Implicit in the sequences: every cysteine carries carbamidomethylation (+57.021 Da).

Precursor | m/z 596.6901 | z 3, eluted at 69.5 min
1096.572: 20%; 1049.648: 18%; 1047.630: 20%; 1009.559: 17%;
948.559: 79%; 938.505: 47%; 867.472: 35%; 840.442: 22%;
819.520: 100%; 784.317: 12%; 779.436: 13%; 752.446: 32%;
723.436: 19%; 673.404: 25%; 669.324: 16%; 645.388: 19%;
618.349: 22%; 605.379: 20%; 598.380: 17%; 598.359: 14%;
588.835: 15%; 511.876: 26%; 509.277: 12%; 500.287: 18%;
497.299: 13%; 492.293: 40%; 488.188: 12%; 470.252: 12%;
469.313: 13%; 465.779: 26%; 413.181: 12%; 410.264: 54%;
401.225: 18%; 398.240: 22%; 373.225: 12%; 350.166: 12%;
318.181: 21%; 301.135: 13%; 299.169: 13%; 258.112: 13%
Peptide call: MVIGVLGAVEPLLHALR, probability 90%
PTMs: none
Monoisotopic mass: 1787.0491 Da
Observed mass: 1787.048 Da
Fragment matches:
1096.572: 20% [none]; 1049.648: 18% [none]; 1047.630: 20% [y9]; 1009.559: 17% [none];
948.559: 79% [y8]; 938.505: 47% [none]; 867.472: 35% [none]; 840.442: 22% [none];
819.520: 100% [y7]; 784.317: 12% [none]; 779.436: 13% [none]; 752.446: 32% [none];
723.436: 19% [none]; 673.404: 25% [none]; 669.324: 16% [none]; 645.388: 19% [none];
618.349: 22% [none]; 605.379: 20% [none]; 598.380: 17% [none]; 598.359: 14% [none];
588.835: 15% [none]; 511.876: 26% [none]; 509.277: 12% [none]; 500.287: 18% [b5];
497.299: 13% [none]; 492.293: 40% [none]; 488.188: 12% [none]; 470.252: 12% [none];
469.313: 13% [none]; 465.779: 26% [y8-H2O++]; 413.181: 12% [none]; 410.264: 54% [y7++];
401.225: 18% [b4]; 398.240: 22% [none]; 373.225: 12% [a4]; 350.166: 12% [none];
318.181: 21% [none]; 301.135: 13% [none]; 299.169: 13% [none]; 258.112: 13% [none]

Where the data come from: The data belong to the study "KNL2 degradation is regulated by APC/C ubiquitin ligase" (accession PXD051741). Derived from Arabidopsis thaliana. Proteins were subjected to digestion with trypsin. Acquired on maXis.